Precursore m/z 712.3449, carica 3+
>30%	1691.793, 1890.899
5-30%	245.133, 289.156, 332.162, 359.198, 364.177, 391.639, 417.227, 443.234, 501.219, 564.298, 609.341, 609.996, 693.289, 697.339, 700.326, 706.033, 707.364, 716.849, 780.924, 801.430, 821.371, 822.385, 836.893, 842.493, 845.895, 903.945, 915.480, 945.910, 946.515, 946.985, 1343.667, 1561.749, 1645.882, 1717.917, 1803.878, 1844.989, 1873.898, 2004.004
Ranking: {"MISLEEELQQIKEEMER": 0.99}
PTMs: none; Formula: C89H151N23O33S2; Mass error: -7.4 ppm; Cleavages seen: 8 of 16; Precursor neutral mass: 2134.013 Da; Residues the ladder does not order: E7-I11, E13-R17
Annotated peaks: y15 = 1890.899, y12 = 1561.749, y15-NH3 = 1873.898, b2 = 245.133, b3 = 332.162, y11++ = 716.849, y16 = 2004.004, y14 = 1803.878, y13++ = 845.895, y6 = 821.371, int(LEEE) = 501.219, y5 = 693.289, y13-H2O++ = 836.893

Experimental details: Sample conditions: extract: PBS wash with protease inhibitors. Proteolysis was carried out with trypsin. What were the spectra measured on? timsTOF Pro.